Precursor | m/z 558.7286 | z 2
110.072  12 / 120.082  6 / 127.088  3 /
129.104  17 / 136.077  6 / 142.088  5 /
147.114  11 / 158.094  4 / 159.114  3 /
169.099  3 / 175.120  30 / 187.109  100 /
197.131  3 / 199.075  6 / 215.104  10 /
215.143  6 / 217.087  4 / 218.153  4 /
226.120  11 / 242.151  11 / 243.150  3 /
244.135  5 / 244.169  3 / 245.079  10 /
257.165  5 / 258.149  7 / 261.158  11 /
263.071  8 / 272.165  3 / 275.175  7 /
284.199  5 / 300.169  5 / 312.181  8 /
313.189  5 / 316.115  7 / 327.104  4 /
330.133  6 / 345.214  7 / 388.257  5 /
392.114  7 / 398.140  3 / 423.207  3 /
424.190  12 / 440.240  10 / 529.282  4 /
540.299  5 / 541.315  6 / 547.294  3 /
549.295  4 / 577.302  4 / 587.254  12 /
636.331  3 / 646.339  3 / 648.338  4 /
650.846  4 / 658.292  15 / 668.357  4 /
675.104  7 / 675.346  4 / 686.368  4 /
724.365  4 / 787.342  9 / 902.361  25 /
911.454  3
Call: DVDEAYM(diox)NK
Certainty: 90%
Lower-ranked matches: -
Modified residues: dioxidation on M7
Theoretical neutral mass: 1115.4441 Da
Precursor mass error: -1.3 ppm
Bonds covered: 7 of 8
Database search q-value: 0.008
Organism: Homo sapiens
Measured neutral mass: 1115.443 Da
Stretches of unproven order: D1-V2
Assigned peaks:
| m/z | ion |
|---|---|
| 147.114 | y1 +K |
| 261.158 | y2 +N |
| 424.190 | y3 +M(diox) |
| 587.254 | y4 +Y |
| 658.292 | y5 +A |
| 787.342 | y6 +E |
| 902.361 | y7 +D |
| 215.104 | b2 +DV |
| 330.133 | b3 +D |
| 129.104 | y1-H2O |
| 187.109 | a2 |
| 245.079 | internal DE |
| 316.115 | internal DEA |
| 327.104 | internal YM(diox) |
| 398.140 | internal AYM(diox) |
| 136.077 | imm. Y |

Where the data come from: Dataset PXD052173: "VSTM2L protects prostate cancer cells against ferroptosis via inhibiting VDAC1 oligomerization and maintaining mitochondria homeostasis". Organism(s): Homo sapiens. Recorded for this sample: strain: LNCaP; material: cells; health: prostate cancer; genotype: overexpression of 3xFlag-VSTM2L; treatment: anti-Flag pull-down of VSTM2L; extract: anti-Flag immunoprecipitate, gel bands. Digestion protease: trypsin. Spectra were recorded on Q Exactive HF using HCD fragmentation.